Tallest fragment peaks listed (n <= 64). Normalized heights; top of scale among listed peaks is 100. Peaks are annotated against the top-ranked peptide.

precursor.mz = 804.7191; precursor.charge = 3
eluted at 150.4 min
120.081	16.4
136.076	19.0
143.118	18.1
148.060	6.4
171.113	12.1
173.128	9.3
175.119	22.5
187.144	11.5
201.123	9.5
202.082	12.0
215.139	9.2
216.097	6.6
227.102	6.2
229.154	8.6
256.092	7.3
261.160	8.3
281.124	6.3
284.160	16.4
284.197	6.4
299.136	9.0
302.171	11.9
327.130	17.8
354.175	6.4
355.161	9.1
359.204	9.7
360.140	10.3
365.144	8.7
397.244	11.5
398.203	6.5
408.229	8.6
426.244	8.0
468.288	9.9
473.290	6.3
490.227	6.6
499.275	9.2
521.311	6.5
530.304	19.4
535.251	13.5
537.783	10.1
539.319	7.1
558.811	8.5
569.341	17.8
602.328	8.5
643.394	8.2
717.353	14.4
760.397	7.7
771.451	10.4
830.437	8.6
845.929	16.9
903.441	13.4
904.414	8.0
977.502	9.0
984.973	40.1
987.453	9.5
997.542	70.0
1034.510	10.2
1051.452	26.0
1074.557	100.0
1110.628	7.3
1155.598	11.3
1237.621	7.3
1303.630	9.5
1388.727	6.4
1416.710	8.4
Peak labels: y_1+ +R = 175.119; y_10++ = 558.811; y_15++ = 845.929; y_16++ +D = 903.441; y_17++ +Y = 984.973; y_18++ +V = 1034.510; b_3-H2O+ = 256.092; b_4-H2O+ = 327.130; internal-GSA = 216.097; immonium F = 120.081; immonium Y = 136.076
Top hit: EGSAVYDTFNPDRIVLGSNSDR (prob. 90%)
Formula: C102H158N30O38
Monoisotopic mass: 2411.1353 Da
Matched intensity: 21%
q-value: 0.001
Neutral mass: 2411.135 Da
Order taken from the database: E1-A4, T8-D12, R13-D21

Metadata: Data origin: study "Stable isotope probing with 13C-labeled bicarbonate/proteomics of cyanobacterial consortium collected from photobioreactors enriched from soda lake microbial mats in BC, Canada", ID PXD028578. This one is from Phormidium sp. OSCR. Conditions of this sample: material: cell pellet; treatment: 13C-bicarbonate (2% 13C); setting: stirred photobioreactor, 16:8 h light:dark. The peptides come from proteins digested with trypsin. The mass spectrometer used was Q Exactive, with HCD as the fragmentation method.